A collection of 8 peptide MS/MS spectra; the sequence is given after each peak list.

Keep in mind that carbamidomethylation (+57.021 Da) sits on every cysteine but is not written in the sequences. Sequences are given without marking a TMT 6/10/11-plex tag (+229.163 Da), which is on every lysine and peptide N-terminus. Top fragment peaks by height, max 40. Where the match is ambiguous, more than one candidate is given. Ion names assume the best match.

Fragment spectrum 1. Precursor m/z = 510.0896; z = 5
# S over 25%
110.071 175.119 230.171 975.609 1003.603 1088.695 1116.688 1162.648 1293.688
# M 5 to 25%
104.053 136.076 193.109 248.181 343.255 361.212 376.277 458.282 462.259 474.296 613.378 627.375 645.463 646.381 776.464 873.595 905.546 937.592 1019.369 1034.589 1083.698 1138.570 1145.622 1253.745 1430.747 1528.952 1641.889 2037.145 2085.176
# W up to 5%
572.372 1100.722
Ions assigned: 175.119 (y_1+), 645.463 (y_3+), 905.546 (y_5+), 1034.589 (y_6+), 1162.648 (y_7+), 1293.688 (y_8+), 1430.747 (y_9+), 2085.176 (y_13+), 361.212 (b_1+), 462.259 (b_2+), 1003.603 (b_5+), 1116.688 (b_6+), 1253.745 (b_7+), 627.375 (b_7++), 1641.889 (b_10+), 1145.622 (y_7-NH3+), 975.609 (a_5+), 1088.695 (a_6+), 104.053 (imm. M), 110.071 (imm. H), 230.171 (cleaved tag)
ID: MTPSKIHMQEMELKR
How sure: high
Other candidates: none close
Share of listed intensity explained: 83%

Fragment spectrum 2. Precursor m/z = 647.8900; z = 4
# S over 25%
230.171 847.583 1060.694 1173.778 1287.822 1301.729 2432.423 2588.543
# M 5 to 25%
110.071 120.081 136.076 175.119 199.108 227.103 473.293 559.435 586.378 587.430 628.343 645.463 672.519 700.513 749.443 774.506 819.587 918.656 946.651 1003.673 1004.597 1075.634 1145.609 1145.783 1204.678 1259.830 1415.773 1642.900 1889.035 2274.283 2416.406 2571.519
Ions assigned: 175.119 (y_1+), 645.463 (y_3+), 774.506 (y_4+), 1004.597 (y_6+), 1075.634 (y_7+), 1204.678 (y_8+), 1301.729 (y_9+), 1415.773 (y_10+), 1642.900 (y_13+), 1889.035 (y_15+), 587.430 (b_1+), 700.513 (b_2+), 847.583 (b_3+), 946.651 (b_4+), 1003.673 (b_5+), 1060.694 (b_6+), 1173.778 (b_7+), 1287.822 (b_8+), 559.435 (a_1+), 672.519 (a_2+), 819.587 (a_3+), 918.656 (a_4+), 1145.783 (a_7+), 1259.830 (a_8+), 2588.543 (p+), 199.108 (int(PE-CO)), 227.103 (int(PE)), 120.081 (imm. F), 230.171 (cleaved tag)
ID: KIFVGGLNPEATEEKIR
How sure: high
Other candidates: none close
Share of listed intensity explained: 81%

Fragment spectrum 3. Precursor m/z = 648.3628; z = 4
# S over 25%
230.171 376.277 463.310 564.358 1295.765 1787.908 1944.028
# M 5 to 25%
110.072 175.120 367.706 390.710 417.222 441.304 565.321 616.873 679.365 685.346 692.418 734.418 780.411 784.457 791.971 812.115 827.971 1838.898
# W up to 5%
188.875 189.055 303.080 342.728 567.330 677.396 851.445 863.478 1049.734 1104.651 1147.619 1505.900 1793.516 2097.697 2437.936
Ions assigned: 376.277 (y_1+), 463.310 (y_2+), 564.358 (y_3+), 692.418 (y_5+), 565.321 (b_3+), 679.365 (b_5+), 780.411 (b_6+), 851.445 (b_7+), 734.418 (b_11++), 230.171 (cleaved tag)
ID: TYAGGTASATKVSASSGATSK
How sure: fairly high
Other candidates: none close
Share of listed intensity explained: 39%

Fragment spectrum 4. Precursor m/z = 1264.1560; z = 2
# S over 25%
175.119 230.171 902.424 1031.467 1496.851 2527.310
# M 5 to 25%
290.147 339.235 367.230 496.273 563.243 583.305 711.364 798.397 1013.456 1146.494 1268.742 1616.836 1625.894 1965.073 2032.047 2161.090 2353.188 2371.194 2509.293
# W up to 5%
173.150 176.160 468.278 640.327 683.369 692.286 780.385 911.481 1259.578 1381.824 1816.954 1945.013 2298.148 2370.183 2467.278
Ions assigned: 175.119 (y_1+), 290.147 (y_2+), 563.243 (y_5+), 692.286 (y_6+), 902.424 (y_8+), 1031.467 (y_9+), 1146.494 (y_10+), 1259.578 (y_11+), 1616.836 (y_12+), 1816.954 (y_14+), 1945.013 (y_16+), 2032.047 (y_17+), 2161.090 (y_18+), 367.230 (b_1+), 496.273 (b_2+), 583.305 (b_3+), 640.327 (b_4+), 711.364 (b_5+), 798.397 (b_6+), 911.481 (b_7+), 1268.742 (b_8+), 1381.824 (b_9+), 1496.851 (b_10+), 1625.894 (b_11+), 1965.073 (b_14+), 2353.188 (b_18+), 1013.456 (y_9-H2O+), 780.385 (b_6-H2O+), 339.235 (a_1+), 468.278 (a_2+), 683.369 (a_5+), 2527.310 (p+), 230.171 (cleaved tag)
ID: HESGASIKIDEPLEGSEDR
How sure: high
Other candidates: none close
Share of listed intensity explained: 91%

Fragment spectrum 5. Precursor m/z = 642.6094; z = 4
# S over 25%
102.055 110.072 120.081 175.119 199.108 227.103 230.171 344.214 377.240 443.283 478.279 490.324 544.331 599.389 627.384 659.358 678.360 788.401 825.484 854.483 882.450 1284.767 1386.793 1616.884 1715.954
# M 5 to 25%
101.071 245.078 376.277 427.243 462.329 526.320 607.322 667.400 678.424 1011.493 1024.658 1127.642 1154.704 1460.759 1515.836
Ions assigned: 376.277 (y_1+), 667.400 (y_4+), 1024.658 (y_5+), 377.240 (b_1+), 490.324 (b_2+), 627.384 (b_3+), 427.243 (b_5++), 462.329 (a_2+), 599.389 (a_3+), 526.320 (int(EKG-H2O)), 544.331 (int(EKG)), 102.055 (imm. E), 110.072 (imm. H), 120.081 (imm. F), 230.171 (cleaved tag)
ID: FLHPEVTETMEKGFSK
How sure: fairly high
Other candidates: none close
Share of listed intensity explained: 46%

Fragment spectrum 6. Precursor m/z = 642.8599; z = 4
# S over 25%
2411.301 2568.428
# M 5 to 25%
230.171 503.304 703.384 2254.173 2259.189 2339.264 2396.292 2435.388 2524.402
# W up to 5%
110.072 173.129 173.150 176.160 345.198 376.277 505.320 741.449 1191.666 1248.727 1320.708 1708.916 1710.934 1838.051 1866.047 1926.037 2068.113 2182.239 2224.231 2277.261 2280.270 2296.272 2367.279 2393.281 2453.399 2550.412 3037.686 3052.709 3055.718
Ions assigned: 703.384 (y_4+), 1248.727 (y_7+), 1708.916 (y_11+), 2224.231 (y_14+), 345.198 (b_1+), 1191.666 (b_7+), 1320.708 (b_8+), 1866.047 (b_11+), 2435.388 (b_14+), 1838.051 (a_11+), 2568.428 (p+), 230.171 (cleaved tag)
ID: DSAKTTEETSKPKDD
How sure: fairly high
Other candidates: none close
Share of listed intensity explained: 50%

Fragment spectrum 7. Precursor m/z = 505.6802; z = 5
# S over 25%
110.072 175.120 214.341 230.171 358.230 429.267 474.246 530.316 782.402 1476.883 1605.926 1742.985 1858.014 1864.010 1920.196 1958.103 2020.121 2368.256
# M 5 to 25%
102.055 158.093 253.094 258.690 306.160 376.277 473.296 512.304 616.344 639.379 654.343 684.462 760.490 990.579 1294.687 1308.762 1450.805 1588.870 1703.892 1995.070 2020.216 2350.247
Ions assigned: 175.120 (y_1+), 760.490 (y_4+), 990.579 (y_6+), 1476.883 (y_8+), 1605.926 (y_9+), 1742.985 (y_10+), 1858.014 (y_11+), 1995.070 (y_12+), 358.230 (b_1+), 429.267 (b_2+), 530.316 (b_3+), 782.402 (b_5+), 2350.247 (b_14+), 158.093 (y_1-NH3+), 512.304 (b_3-H2O+), 253.094 (int(HD)), 102.055 (imm. E), 110.072 (imm. H), 230.171 (cleaved tag)
ID: QATHDHEKETEVKER
How sure: high
Other candidates: none close
Share of listed intensity explained: 57%

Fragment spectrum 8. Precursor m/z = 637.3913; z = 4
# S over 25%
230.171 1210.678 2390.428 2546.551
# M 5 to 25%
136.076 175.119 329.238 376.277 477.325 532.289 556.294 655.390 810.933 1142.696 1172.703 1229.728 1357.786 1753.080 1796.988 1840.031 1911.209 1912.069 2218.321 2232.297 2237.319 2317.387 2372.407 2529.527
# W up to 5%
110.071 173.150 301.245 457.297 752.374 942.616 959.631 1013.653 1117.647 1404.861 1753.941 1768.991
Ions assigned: 376.277 (y_1+), 477.325 (y_2+), 1404.861 (y_8+), 2218.321 (y_13+), 329.238 (b_1+), 457.297 (b_2+), 942.616 (b_4+), 1013.653 (b_5+), 1142.696 (b_6+), 1229.728 (b_7+), 1357.786 (b_8+), 301.245 (a_1+), 2546.551 (p+), 230.171 (cleaved tag)
ID: VQKQAESQINKQTK
How sure: fairly high
Other candidates: none close
Share of listed intensity explained: 34%

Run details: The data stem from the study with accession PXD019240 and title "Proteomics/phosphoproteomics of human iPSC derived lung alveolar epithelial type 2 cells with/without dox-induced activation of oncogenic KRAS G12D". The origin of the sample is Homo sapiens. Digestion was done with trypsin. MS/MS acquired on Q Exactive HF-X. The software merged each recognised isotope cluster into one peak at charge 1.